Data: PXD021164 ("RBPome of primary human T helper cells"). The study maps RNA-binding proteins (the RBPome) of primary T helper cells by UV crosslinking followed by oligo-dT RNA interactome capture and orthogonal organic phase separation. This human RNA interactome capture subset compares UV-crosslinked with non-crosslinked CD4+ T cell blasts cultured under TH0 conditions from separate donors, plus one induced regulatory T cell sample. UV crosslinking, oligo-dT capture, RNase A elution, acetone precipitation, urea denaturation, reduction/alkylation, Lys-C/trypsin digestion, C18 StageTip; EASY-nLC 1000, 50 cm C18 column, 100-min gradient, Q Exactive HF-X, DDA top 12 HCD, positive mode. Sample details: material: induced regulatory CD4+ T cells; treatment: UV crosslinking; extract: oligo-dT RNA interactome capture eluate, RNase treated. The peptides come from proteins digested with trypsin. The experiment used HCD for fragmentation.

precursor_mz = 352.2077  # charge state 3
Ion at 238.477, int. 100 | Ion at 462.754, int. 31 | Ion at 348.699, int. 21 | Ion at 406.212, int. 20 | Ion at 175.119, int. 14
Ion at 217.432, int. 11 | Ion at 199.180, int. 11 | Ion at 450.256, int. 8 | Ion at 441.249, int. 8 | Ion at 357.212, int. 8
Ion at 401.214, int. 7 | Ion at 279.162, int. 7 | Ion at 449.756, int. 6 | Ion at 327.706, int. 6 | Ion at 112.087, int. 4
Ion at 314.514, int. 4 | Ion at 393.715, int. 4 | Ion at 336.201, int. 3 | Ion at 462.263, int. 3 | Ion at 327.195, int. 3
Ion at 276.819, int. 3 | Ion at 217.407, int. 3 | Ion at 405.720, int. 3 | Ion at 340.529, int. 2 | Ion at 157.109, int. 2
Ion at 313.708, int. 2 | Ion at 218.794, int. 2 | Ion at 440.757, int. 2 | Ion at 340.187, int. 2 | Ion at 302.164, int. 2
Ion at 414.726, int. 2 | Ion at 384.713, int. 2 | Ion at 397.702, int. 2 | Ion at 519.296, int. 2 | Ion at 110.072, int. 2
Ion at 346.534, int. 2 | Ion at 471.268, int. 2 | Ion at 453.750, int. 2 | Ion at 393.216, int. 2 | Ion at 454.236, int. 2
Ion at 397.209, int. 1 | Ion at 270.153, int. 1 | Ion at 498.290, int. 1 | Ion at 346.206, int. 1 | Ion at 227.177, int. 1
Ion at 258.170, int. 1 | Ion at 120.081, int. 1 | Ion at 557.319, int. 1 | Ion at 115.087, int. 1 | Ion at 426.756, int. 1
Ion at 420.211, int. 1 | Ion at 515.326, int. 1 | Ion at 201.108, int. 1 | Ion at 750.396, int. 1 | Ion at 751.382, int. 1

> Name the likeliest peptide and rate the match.
1. IIDRRPER - 0.99

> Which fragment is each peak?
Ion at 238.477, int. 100 y5+++ | Ion at 462.754, int. 31 y7-NH3++ | Ion at 348.699, int. 21 y5-NH3++ | Ion at 406.212, int. 20 y6-NH3++ | Ion at 175.119, int. 14 y1
Ion at 217.432, int. 11 none | Ion at 199.180, int. 11 a2 | Ion at 450.256, int. 8 none | Ion at 441.249, int. 8 none | Ion at 357.212, int. 8 y5++
Ion at 401.214, int. 7 y3 | Ion at 279.162, int. 7 y4++ | Ion at 449.756, int. 6 none | Ion at 327.706, int. 6 b5++ | Ion at 112.087, int. 4 R-NH3 immonium
Ion at 314.514, int. 4 y7+++ | Ion at 393.715, int. 4 none | Ion at 336.201, int. 3 none | Ion at 462.263, int. 3 y7-H2O++ | Ion at 327.195, int. 3 none
Ion at 276.819, int. 3 y6+++ | Ion at 217.407, int. 3 none | Ion at 405.720, int. 3 y6-H2O++ | Ion at 340.529, int. 2 none | Ion at 157.109, int. 2 y1-H2O
Ion at 313.708, int. 2 none | Ion at 218.794, int. 2 none | Ion at 440.757, int. 2 b7++ | Ion at 340.187, int. 2 none | Ion at 302.164, int. 2 none
Ion at 414.726, int. 2 y6++ | Ion at 384.713, int. 2 none | Ion at 397.702, int. 2 none | Ion at 519.296, int. 2 none | Ion at 110.072, int. 2 none
Ion at 346.534, int. 2 precursor-NH3+++ | Ion at 471.268, int. 2 y7++ | Ion at 453.750, int. 2 none | Ion at 393.216, int. 2 none | Ion at 454.236, int. 2 none
Ion at 397.209, int. 1 none | Ion at 270.153, int. 1 y4-H2O++ | Ion at 498.290, int. 1 none | Ion at 346.206, int. 1 precursor-H2O+++ | Ion at 227.177, int. 1 b2
Ion at 258.170, int. 1 none | Ion at 120.081, int. 1 none | Ion at 557.319, int. 1 y4 | Ion at 115.087, int. 1 none | Ion at 426.756, int. 1 none
Ion at 420.211, int. 1 none | Ion at 515.326, int. 1 none | Ion at 201.108, int. 1 y3++ | Ion at 750.396, int. 1 none | Ion at 751.382, int. 1 none